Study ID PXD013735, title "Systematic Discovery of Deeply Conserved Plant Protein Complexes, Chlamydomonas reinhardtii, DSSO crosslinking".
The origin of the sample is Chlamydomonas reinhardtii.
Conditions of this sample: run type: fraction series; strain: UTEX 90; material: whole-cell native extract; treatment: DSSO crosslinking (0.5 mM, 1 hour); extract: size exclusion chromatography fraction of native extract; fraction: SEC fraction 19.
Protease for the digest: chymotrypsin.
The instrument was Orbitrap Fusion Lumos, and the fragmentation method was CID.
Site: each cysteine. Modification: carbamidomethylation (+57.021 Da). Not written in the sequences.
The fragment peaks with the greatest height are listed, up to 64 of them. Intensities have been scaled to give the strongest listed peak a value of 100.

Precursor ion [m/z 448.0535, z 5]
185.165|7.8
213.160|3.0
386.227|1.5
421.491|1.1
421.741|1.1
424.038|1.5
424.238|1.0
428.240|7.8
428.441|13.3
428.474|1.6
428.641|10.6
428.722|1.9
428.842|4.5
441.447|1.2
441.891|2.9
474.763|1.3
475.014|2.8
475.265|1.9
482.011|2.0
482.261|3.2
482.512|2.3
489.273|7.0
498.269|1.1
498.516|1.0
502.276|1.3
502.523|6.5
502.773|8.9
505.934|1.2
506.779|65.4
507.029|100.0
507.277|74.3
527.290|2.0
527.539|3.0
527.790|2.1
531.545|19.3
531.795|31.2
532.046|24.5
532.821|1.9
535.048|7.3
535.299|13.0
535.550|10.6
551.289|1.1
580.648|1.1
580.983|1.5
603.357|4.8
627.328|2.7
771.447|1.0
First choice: LVQRPKSARDWQPANKRSV
Certainty: low, 60%
Lower-ranked matches: other, low, 40%
Neutral mass: 2235.231 Da
Interpreted peaks: 603.357 (y5); 771.447 (y7); 386.227 (y7++); 580.648 (y15+++); 213.160 (b2); 489.273 (b12+++); 185.165 (a2); 580.983 (y15+++ M+1)